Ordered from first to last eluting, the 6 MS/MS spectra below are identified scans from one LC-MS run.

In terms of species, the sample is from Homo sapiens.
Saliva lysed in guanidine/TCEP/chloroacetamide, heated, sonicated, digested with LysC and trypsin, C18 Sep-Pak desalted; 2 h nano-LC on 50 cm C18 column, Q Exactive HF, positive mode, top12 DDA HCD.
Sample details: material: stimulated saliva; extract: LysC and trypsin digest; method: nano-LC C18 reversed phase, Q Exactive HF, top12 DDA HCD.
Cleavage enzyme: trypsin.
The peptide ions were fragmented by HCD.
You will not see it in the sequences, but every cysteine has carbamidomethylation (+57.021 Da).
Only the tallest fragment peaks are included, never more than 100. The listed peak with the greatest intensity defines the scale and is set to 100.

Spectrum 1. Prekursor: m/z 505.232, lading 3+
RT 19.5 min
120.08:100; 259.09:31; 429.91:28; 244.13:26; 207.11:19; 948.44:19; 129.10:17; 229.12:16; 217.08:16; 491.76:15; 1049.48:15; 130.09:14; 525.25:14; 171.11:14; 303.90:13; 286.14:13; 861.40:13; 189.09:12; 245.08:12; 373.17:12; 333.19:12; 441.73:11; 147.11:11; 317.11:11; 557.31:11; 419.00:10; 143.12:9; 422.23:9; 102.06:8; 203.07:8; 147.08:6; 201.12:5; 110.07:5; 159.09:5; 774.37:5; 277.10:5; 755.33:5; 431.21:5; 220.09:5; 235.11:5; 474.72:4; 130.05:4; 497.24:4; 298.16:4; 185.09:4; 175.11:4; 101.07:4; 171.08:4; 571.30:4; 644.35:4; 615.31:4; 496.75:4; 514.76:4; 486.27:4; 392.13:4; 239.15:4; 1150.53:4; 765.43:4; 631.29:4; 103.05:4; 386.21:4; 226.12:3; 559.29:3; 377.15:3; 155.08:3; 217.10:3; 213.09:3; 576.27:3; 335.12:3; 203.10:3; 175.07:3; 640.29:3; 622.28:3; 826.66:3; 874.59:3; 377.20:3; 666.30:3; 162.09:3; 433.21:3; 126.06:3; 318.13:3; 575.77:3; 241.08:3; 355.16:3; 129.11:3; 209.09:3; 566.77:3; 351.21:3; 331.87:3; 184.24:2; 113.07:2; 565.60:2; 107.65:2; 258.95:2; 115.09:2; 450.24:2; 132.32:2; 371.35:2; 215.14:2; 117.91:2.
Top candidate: FSQ[Deamidated]TTSSSQHSSTK (very strong, 99%)
Source protein: Keratin, type II cytoskeletal 2 oral (KRT76, Q01546)
Explained peaks: [(101.07, "imm. Q"), (110.07, "imm. H"), (120.08, "imm. F"), (129.10, "y1-H2O"), (130.09, "y1-NH3"), (147.11, "y1"), (203.10, "y4-NH3++"), (207.11, "a2"), (217.10, "b2-H2O"), (235.11, "b2"), (318.13, "SQ[Deamidated]T internal"), (422.23, "y4"), (431.21, "y8++"), (474.72, "y9++"), (525.25, "y10++"), (559.29, "y5"), (566.77, "y11-H2O++"), (575.77, "y11++"), (576.27, "y11++ M+1"), (631.29, "y12-H2O++"), (640.29, "y12++"), (774.37, "y7"), (861.40, "y8"), (948.44, "y9"), (1049.48, "y10"), (1150.53, "y11")]

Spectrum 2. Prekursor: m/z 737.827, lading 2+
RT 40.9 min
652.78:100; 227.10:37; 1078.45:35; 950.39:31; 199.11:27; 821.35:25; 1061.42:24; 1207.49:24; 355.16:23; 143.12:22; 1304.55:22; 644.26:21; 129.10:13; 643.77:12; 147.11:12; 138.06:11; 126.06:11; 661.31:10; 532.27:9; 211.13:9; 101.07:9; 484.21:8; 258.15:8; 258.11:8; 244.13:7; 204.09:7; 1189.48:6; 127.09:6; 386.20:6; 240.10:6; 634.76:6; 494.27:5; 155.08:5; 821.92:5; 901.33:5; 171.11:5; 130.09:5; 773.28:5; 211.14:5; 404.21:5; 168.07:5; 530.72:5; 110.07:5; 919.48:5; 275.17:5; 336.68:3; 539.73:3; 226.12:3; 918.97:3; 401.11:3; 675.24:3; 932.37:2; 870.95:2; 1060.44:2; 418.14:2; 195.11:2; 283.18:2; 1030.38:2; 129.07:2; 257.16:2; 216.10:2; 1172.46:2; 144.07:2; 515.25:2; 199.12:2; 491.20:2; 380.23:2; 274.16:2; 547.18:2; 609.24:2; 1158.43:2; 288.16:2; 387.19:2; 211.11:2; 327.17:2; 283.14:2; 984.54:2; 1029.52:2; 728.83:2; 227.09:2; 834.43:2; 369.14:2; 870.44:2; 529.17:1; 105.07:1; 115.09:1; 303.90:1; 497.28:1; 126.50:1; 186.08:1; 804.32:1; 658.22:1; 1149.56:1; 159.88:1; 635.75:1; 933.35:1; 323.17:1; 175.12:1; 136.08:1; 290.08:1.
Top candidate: GLPEQECEQQ[Deamidated]QK (very strong, 98%)
Source protein: Involucrin (IVL, P07476)
Explained peaks: [(101.07, "imm. Q"), (129.10, "y1-H2O"), (130.09, "y1-NH3"), (143.12, "a2"), (147.11, "y1"), (171.11, "b2"), (199.11, "PE-CO internal"), (211.14, "LP internal"), (227.10, "PE internal"), (240.10, "EQ-H2O internal"), (257.16, "y2-H2O"), (258.11, "EQ internal"), (258.15, "y2-NH3"), (275.17, "y2"), (290.08, "EC internal"), (355.16, "PEQ internal"), (386.20, "y3-H2O"), (387.19, "y3-NH3"), (404.21, "y3"), (418.14, "QEC internal"), (484.21, "PEQE internal"), (515.25, "y4-NH3"), (530.72, "y8-H2O++"), (532.27, "y4"), (539.73, "y8++"), (547.18, "EQEC internal"), (643.77, "y10-H2O++"), (644.26, "y10-NH3++"), (652.78, "y10++"), (661.31, "y5"), (773.28, "PEQECE internal"), (804.32, "y6-NH3"), (821.35, "y6"), (932.37, "y7-H2O"), (950.39, "y7"), (1060.44, "y8-H2O"), (1061.42, "y8-NH3"), (1078.45, "y8"), (1189.48, "y9-H2O"), (1207.49, "y9"), (1304.55, "y10")]

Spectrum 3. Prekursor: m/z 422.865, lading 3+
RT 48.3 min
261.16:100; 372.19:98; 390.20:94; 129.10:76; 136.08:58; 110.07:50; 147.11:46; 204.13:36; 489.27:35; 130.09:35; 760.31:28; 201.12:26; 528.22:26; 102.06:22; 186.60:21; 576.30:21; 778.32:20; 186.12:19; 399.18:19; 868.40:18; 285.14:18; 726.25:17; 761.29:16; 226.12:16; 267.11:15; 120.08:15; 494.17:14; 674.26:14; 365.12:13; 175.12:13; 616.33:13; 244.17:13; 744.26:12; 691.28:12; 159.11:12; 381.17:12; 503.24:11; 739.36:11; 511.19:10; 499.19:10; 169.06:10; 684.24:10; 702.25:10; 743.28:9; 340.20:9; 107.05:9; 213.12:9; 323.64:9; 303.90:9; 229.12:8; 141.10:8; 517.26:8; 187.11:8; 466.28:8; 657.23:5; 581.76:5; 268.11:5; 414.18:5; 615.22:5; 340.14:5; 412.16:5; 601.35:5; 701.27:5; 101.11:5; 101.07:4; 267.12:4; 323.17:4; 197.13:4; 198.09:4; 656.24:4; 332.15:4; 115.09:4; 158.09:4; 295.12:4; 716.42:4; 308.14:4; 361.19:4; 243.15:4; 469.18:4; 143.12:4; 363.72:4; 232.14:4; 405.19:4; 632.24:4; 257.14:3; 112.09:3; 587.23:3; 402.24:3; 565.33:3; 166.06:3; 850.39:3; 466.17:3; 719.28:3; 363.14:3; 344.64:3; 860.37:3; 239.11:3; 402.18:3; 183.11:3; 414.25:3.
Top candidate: NFHQ[Deamidated]YSVEGGK (very strong, 99%)
Source protein: Protein S100-A14 (S100A14, Q9HCY8)
Explained peaks: [(101.11, "imm. K"), (102.06, "imm. E"), (110.07, "imm. H"), (120.08, "imm. F"), (129.10, "y1-H2O"), (130.09, "y1-NH3"), (136.08, "imm. Y"), (147.11, "y1"), (186.12, "y2-H2O"), (186.60, "y4-H2O++"), (187.11, "y2-NH3"), (201.12, "VE-CO internal"), (204.13, "y2"), (229.12, "VE internal"), (239.11, "HQ[Deamidated]-CO internal"), (243.15, "y3-H2O"), (257.14, "FH-CO internal"), (261.16, "y3"), (267.11, "HQ[Deamidated] internal"), (285.14, "FH internal"), (372.19, "y4-H2O"), (381.17, "b3-H2O"), (390.20, "y4"), (399.18, "b3"), (414.18, "FHQ[Deamidated] internal"), (489.27, "y5"), (503.24, "y9++"), (511.19, "b4-NH3"), (528.22, "b4"), (576.30, "y6"), (674.26, "b5-NH3"), (691.28, "b5"), (739.36, "y7"), (760.31, "b6-H2O"), (761.29, "b6-NH3"), (778.32, "b6"), (850.39, "y8-H2O"), (868.40, "y8")]

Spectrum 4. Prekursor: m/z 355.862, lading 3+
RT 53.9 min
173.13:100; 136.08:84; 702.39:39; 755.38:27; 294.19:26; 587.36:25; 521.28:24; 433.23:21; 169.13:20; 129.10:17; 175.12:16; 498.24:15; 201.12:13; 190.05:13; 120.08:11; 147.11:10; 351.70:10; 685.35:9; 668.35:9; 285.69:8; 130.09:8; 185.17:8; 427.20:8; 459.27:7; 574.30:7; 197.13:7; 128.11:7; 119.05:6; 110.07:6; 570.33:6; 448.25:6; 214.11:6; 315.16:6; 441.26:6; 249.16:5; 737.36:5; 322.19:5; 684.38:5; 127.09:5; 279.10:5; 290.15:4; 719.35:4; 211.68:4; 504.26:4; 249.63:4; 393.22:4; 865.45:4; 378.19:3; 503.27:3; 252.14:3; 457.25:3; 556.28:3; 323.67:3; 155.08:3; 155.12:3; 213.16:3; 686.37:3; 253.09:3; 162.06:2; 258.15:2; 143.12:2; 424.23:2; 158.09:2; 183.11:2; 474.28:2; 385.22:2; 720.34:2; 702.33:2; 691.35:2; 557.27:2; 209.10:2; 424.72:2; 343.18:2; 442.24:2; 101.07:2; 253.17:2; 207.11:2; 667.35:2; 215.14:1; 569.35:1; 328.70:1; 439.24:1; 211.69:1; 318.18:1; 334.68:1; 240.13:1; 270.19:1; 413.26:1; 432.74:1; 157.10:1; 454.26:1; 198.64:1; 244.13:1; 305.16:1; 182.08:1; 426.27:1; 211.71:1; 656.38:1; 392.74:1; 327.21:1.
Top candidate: SLYN[Deamidated]LRGNK (very strong, 99%)
Source protein: Keratin, type II cytoskeletal 4 (KRT4, P19013)
Explained peaks: [(129.10, "y1-H2O"), (130.09, "y1-NH3"), (136.08, "imm. Y"), (147.11, "y1"), (173.13, "a2"), (183.11, "b2-H2O"), (201.12, "b2"), (244.13, "y2-NH3"), (270.19, "LR internal"), (279.10, "YN[Deamidated] internal"), (294.19, "y5++"), (318.18, "y3"), (327.21, "LRG internal"), (343.18, "y6-NH3++"), (351.70, "y6++"), (385.22, "N[Deamidated]LR internal"), (424.72, "y7-NH3++"), (433.23, "y7++"), (441.26, "LRGN internal"), (442.24, "N[Deamidated]LRG internal"), (457.25, "y4-NH3"), (474.28, "y4"), (570.33, "y5-NH3"), (587.36, "y5"), (702.39, "y6"), (865.45, "y7")]

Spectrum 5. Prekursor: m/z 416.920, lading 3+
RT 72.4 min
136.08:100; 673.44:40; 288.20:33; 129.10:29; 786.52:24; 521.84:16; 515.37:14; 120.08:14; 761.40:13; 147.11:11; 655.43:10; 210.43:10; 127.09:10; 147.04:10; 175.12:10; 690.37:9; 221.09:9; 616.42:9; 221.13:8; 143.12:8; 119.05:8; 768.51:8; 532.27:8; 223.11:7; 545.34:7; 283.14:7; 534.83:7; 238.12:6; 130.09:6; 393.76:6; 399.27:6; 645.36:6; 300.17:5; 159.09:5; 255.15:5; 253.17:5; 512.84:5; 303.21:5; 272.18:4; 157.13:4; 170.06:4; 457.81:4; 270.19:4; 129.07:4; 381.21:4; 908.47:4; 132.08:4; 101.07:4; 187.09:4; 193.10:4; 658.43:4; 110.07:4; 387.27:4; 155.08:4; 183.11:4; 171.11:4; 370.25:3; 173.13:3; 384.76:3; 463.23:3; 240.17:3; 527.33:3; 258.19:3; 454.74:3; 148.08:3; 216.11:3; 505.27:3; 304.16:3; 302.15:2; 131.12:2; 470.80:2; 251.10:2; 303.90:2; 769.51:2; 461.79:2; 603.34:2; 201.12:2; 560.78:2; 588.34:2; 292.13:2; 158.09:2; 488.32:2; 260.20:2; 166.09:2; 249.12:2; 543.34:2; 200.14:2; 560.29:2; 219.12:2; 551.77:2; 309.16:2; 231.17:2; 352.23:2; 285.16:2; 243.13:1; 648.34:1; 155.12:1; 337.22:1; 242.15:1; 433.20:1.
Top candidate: [Carbamyl]-YGAKLGTVIRK (very strong, 99%)
Explained peaks: [(101.07, "GA-CO internal"), (129.07, "GA internal"), (129.10, "y1-H2O"), (130.09, "y1-NH3"), (136.08, "imm. Y"), (143.12, "LG-CO internal"), (147.11, "y1"), (171.11, "LG internal"), (173.13, "TV-CO internal"), (183.11, "TV-H2O internal"), (200.14, "y3-NH3++"), (201.12, "TV internal"), (258.19, "y4++"), (270.19, "IR internal"), (303.21, "y2"), (337.22, "y6++"), (370.25, "GAKL internal"), (384.76, "y7-H2O++"), (393.76, "y7++"), (399.27, "y3-NH3"), (457.81, "y8++"), (463.23, "b4"), (512.84, "y10-H2O++"), (515.37, "y4"), (521.84, "y10++"), (616.42, "y5"), (655.43, "y6-H2O"), (673.44, "y6"), (768.51, "y7-H2O"), (786.52, "y7")]

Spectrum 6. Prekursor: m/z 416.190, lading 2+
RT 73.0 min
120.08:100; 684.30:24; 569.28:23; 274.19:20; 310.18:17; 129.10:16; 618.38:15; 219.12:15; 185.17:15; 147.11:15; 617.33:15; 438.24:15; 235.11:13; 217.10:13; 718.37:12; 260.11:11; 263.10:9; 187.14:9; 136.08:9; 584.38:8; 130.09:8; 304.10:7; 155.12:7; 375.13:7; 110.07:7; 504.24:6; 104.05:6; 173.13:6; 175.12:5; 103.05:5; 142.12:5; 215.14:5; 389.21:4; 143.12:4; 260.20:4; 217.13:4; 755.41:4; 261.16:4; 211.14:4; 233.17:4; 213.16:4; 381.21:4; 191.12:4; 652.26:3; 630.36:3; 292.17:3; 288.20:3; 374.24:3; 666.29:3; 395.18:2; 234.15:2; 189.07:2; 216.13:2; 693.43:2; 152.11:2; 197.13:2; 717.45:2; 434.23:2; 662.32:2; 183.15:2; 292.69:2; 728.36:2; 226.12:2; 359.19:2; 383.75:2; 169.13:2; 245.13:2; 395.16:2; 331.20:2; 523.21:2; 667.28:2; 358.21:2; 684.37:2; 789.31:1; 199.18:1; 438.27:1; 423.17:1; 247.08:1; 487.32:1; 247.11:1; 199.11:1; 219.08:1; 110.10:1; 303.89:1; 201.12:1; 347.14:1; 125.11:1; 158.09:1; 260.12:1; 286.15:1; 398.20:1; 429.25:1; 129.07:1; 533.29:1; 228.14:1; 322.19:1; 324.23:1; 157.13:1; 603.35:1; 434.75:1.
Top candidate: FDMGAYK (very strong, 99%)
Source protein: Interleukin-1 alpha (IL1A, P01583)
Explained peaks: [(104.05, "imm. M"), (120.08, "imm. F"), (129.07, "GA internal"), (129.10, "y1-H2O"), (130.09, "y1-NH3"), (136.08, "imm. Y"), (147.11, "y1"), (189.07, "MG internal"), (219.08, "DM-CO internal"), (235.11, "a2"), (247.08, "DM internal"), (260.11, "MGA internal"), (263.10, "b2"), (292.17, "y2-H2O"), (304.10, "DMG internal"), (310.18, "y2"), (375.13, "DMGA internal"), (381.21, "y3"), (423.17, "MGAY internal"), (438.24, "y4"), (569.28, "y5"), (666.29, "y6-H2O"), (667.28, "y6-NH3"), (684.30, "y6")]